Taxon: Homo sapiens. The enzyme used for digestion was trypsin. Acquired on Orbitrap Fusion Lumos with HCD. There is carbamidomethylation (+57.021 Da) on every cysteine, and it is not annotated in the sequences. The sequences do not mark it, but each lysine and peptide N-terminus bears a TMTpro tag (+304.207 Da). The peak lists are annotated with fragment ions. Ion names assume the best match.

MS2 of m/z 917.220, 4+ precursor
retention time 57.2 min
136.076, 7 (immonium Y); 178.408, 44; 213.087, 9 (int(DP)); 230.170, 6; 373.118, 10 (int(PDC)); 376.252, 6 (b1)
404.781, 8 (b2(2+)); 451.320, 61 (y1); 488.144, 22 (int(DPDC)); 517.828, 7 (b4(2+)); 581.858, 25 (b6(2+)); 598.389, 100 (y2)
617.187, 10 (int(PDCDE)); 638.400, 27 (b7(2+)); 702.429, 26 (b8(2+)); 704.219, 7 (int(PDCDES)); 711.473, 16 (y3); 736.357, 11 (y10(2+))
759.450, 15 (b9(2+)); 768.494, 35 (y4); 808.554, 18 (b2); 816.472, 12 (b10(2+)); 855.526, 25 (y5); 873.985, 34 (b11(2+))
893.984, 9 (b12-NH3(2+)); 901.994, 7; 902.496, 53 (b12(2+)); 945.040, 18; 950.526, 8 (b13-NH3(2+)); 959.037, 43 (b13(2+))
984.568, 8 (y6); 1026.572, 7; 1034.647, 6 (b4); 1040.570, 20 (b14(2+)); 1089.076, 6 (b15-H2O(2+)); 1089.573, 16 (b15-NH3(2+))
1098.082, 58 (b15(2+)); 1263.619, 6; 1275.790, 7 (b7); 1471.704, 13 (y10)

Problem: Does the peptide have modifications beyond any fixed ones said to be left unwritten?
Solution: No, none to report.

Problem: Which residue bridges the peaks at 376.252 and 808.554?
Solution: The match is lysine (K) with a TMTpro tag: gap 432.302, residue mass 432.302.

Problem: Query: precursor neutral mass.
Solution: First m/z − 1.00728, then × 4: 3664.851 Da.

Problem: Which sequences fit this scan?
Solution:
- AKPEGALQNNDGLYDPDCDESGLFK (confident, 99%)

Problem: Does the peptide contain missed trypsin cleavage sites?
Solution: No, none.

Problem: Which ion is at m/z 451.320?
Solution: m/z 451.320 = y1; the last residue (K), charge 1+.